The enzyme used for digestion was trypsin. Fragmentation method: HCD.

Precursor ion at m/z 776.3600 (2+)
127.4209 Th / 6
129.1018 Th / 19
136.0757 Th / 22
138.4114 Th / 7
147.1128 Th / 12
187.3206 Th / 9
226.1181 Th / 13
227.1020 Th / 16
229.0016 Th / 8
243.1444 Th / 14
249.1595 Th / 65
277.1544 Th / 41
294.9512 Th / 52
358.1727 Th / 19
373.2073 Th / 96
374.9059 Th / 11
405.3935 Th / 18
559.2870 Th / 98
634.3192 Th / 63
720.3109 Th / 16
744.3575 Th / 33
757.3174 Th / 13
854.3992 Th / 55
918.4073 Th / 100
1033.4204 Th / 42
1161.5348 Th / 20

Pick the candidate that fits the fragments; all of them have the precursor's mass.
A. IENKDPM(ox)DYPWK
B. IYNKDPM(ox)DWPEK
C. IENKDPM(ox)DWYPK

Answer: B
For the b and y ions, the match counts are 1 for A, 7 for B and 1 for C.

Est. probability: 0.99
What each peak is: 129.1018 y1-H2O; 136.0757 immonium Y; 147.1128 y1; 227.1020 PE internal; 243.1444 NK internal; 249.1595 a2; 277.1544 b2; 358.1727 NKD internal; 373.2073 y3; 559.2870 y4; 634.3192 b5; 744.3575 precursor-CH4SO^2; 854.3992 y7-CH4SO; 918.4073 y7; 1033.4204 y8